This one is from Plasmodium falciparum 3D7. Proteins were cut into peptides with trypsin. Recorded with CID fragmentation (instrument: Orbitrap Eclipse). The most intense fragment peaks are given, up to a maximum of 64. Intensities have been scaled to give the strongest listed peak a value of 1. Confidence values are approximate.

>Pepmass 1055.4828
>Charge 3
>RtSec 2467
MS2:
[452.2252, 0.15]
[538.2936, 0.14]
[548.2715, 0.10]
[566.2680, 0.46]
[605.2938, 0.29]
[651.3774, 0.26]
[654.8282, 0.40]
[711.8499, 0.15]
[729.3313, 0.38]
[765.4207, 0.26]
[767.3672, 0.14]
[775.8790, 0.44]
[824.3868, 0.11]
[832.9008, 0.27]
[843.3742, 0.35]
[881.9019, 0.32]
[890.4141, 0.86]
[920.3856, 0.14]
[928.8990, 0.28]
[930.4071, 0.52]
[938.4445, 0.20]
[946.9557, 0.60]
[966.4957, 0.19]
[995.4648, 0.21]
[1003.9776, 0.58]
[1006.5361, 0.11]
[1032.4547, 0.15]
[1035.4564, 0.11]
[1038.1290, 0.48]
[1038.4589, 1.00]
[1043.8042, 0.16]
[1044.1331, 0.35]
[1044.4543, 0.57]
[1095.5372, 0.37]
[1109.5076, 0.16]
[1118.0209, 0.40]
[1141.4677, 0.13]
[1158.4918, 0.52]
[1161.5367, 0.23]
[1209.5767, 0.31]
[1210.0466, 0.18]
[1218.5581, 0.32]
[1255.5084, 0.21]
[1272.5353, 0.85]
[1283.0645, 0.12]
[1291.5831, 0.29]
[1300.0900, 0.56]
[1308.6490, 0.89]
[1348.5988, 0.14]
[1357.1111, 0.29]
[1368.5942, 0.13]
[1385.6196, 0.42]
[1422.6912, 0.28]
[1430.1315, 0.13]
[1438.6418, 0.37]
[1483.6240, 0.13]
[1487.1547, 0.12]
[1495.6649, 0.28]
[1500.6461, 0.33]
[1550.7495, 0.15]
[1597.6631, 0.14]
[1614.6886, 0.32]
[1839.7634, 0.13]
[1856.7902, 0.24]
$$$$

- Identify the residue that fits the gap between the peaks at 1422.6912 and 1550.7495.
  The difference is 128.0583, which corresponds to glutamine (Q), residue mass 128.0586.

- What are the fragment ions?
  452.2252 (y3 +YNR), 566.2680 (y4 +N), 729.3313 (y5 +Y), 843.3742 (y6 +N), 930.4071 (y7 +S), 1044.4543 (y8 +N), 1158.4918 (y9 +N), 1272.5353 (y10 +N), 1385.6196 (y11 +L), 1500.6461 (y12 +D), 1614.6886 (y13 +N), 1856.7902 (y15 +NQ), 928.8990 (y15++), 1035.4564 (y17++ +NV), 538.2936 (b3 +[TMT6plex]-GHN), 651.3774 (b4 +I), 765.4207 (b5 +N), 966.4957 (b7 +SN), 1095.5372 (b8 +E), 548.2715 (b8++), 1209.5767 (b9 +N), 605.2938 (b9++), 1308.6490 (b10 +V), 654.8282 (b10++), 1422.6912 (b11 +N), 711.8499 (b11++), 1550.7495 (b12 +Q), 775.8790 (b12++), 832.9008 (b13++ +N), 890.4141 (b14++ +D), 946.9557 (b15++ +L), 1003.9776 (b16++ +N), 1118.0209 (b18++ +NN), 1161.5367 (b19++ +S), 1218.5581 (b20++ +N), 1300.0900 (b21++ +Y), 1357.1111 (b22++ +N), 1438.6418 (b23++ +Y), 1495.6649 (b24++ +N), 1141.4677 (y9-NH3), 1255.5084 (y10-NH3), 1368.5942 (y11-NH3), 1483.6240 (y12-NH3), 1597.6631 (y13-NH3), 1839.7634 (y15-NH3), 920.3856 (y15-NH3++), 767.3672 (b12-NH3++), 824.3868 (b13-NH3++), 881.9019 (b14-NH3++), 938.4445 (b15-NH3++), 995.4648 (b16-NH3++), 1109.5076 (b18-NH3++), 1210.0466 (b20-NH3++), 1291.5831 (b21-NH3++), 1348.5988 (b22-NH3++), 1430.1315 (b23-NH3++), 1487.1547 (b24-NH3++)

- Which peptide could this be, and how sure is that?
  [TMT6plex]-GHNINSNENVNQNDLNNNSNYNYNR
Probability correct: 99%

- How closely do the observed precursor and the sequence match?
  Taking 1055.4824 as the calculated m/z, the error equals +0.3 ppm.